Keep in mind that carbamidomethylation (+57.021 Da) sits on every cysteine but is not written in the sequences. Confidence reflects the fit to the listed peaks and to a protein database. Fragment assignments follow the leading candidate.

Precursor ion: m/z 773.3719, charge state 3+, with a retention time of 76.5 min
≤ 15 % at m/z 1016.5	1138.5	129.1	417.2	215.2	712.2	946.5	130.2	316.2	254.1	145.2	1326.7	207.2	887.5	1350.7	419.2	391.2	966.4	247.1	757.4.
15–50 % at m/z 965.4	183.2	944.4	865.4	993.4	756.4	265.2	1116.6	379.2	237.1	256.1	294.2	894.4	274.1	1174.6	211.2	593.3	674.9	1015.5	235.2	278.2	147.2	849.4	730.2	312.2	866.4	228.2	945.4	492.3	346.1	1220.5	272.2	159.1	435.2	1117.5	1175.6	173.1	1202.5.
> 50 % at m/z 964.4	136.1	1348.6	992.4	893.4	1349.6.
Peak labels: -
Hits: no confident match

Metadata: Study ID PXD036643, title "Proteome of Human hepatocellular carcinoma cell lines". Source organism: Homo sapiens. Sample details: run type: fraction series; strain: HCCLM3; material: cultured cells; health: hepatocellular carcinoma; medium: DMEM with 10% fetal bovine serum; extract: whole-cell lysate tryptic peptides, high-pH reversed-phase fractionated; fraction: 1. The enzyme used for digestion was trypsin. Fragmentation was carried out by HCD, with Q Exactive HF as the instrument. The fragment scans are low resolution (about ±0.5 m/z).